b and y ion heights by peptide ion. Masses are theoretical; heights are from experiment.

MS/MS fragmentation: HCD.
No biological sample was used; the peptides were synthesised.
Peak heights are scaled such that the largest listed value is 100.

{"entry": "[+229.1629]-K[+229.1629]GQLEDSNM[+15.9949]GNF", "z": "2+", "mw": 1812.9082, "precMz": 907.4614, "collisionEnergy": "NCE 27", "mz": [280.13, 337.15, 484.19, 565.33, 587.43, 598.23, 608.85, 644.45, 665.87, 685.26, 739.39, 767.90, 772.51, 800.29, 824.92, 885.59, 929.33, 1014.63, 1129.66, 1216.69, 1227.49, 1330.74], "h": [4, 2, 4, 99, 17, 4, 8, 3, 32, 14, 53, 31, 10, 3, 100, 8, 2, 17, 31, 6, 2, 10], "assignment": ["y2", "y3", "y4", "b6 2+", "b1", "y5", "b7 2+", "b2", "b8 2+", "y6", "b9 2+", "b10 2+", "b3", "y7", "b11 2+", "b4", "y8", "b5", "b6", "b7", "y11", "b8"]}

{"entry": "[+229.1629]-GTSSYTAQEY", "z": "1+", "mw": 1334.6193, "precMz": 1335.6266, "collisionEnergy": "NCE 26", "mz": [388.24, 475.27, 562.30, 725.37, 826.41, 897.45, 1025.51, 1154.55], "h": [6, 10, 18, 39, 54, 66, 77, 100], "assignment": ["b2", "b3", "b4", "b5", "b6", "b7", "b8", "b9"]}

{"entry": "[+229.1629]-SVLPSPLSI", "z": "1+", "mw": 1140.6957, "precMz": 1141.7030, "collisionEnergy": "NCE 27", "mz": [317.20, 416.27, 429.27, 516.30, 529.35, 613.36, 626.41, 713.44, 726.44, 825.51, 923.58, 1010.61], "h": [4, 22, 12, 2, 100, 25, 4, 35, 11, 2, 15, 12], "assignment": ["b1", "b2", "y4", "y5", "b3", "y6", "b4", "b5", "y7", "y8", "b7", "b8"]}

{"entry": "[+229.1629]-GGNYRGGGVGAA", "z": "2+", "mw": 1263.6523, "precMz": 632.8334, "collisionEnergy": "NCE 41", "mz": [161.09, 218.11, 287.19, 344.21, 446.24, 458.26, 474.75, 524.28, 552.79, 588.31, 621.32, 644.35, 807.41, 921.45, 978.48, 1104.57], "h": [44, 33, 26, 14, 12, 100, 40, 23, 65, 30, 79, 16, 26, 9, 14, 9], "assignment": ["y2", "y3", "b1", "b2", "b7 2+", "b3", "b8 2+", "b9 2+", "b10 2+", "b11 2+", "b4", "y8", "y9", "y10", "y11", "b10"]}

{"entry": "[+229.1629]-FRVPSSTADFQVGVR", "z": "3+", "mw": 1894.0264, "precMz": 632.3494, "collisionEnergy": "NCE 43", "mz": [175.12, 267.17, 274.19, 316.71, 331.21, 365.23, 377.24, 408.75, 430.28, 452.27, 502.79, 533.34, 538.31, 558.34, 595.82, 669.36, 705.40, 733.39, 759.90, 820.43, 860.96, 891.47, 992.52, 1079.55, 1166.58, 1190.64, 1263.63, 1337.71, 1362.70], "h": [56, 42, 4, 2, 20, 3, 12, 3, 22, 4, 9, 6, 8, 12, 100, 12, 43, 11, 1, 14, 2, 10, 4, 4, 4, 8, 7, 1, 2], "assignment": ["y1", "b2 2+", "y2", "b3 2+", "y3", "b4 2+", "b1", "b5 2+", "y4", "b6 2+", "b7 2+", "b2", "b8 2+", "y5", "b9 2+", "b10 2+", "y6", "b11 2+", "y14 2+", "y7", "b14 2+", "y8", "y9", "y10", "y11", "b9", "y12", "b10", "y13"]}

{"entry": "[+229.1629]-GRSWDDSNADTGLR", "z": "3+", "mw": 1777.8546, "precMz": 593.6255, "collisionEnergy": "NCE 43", "mz": [175.12, 222.15, 265.67, 287.19, 288.20, 345.22, 358.71, 416.22, 443.29, 446.27, 473.73, 517.25, 561.30, 574.27, 609.79, 632.34, 667.30, 716.40, 717.83, 746.38, 746.84, 802.88, 831.43, 833.41, 946.46, 948.44, 1033.49, 1063.47, 1147.53, 1336.58], "h": [90, 18, 10, 6, 4, 14, 4, 54, 3, 100, 62, 10, 14, 29, 7, 12, 26, 1, 2, 6, 3, 1, 3, 13, 3, 6, 1, 3, 1, 1], "assignment": ["y1", "b2 2+", "b3 2+", "b1", "y2", "y3", "b4 2+", "b5 2+", "b2", "y4", "b6 2+", "b7 2+", "y5", "b8 2+", "b9 2+", "y6", "b10 2+", "b4", "b11 2+", "y7", "y13 2+", "b13 2+", "b5", "y8", "b6", "y9", "b7", "y10", "b8", "y12"]}

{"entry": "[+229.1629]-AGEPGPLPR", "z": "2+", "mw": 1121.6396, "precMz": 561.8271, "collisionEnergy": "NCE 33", "mz": [175.12, 272.17, 301.21, 358.23, 482.31, 487.27, 539.33, 584.32, 636.38, 641.35, 738.40, 765.43, 822.45, 851.48, 948.54], "h": [10, 13, 14, 6, 4, 100, 3, 2, 99, 21, 2, 1, 11, 29, 2], "assignment": ["y1", "y2", "b1", "b2", "y4", "b3", "y5", "b4", "y6", "b5", "b6", "y7", "y8", "b7", "b8"]}

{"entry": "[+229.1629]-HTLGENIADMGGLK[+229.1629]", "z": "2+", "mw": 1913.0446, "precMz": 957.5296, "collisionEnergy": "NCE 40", "mz": [367.23, 376.28, 468.28, 489.36, 546.38, 581.36, 603.40, 638.38, 734.44, 767.42, 849.47, 881.47, 920.51, 994.55, 1033.59, 1147.63, 1180.62, 1311.66, 1333.70, 1446.78, 1547.83], "h": [82, 100, 60, 14, 19, 32, 43, 15, 89, 24, 24, 51, 37, 12, 11, 15, 37, 8, 23, 11, 12], "assignment": ["b1", "y1", "b2", "y2", "y3", "b3", "y4", "b4", "y5", "b5", "y6", "b6", "y7", "b7", "y8", "y9", "b9", "b10", "y11", "y12", "y13"]}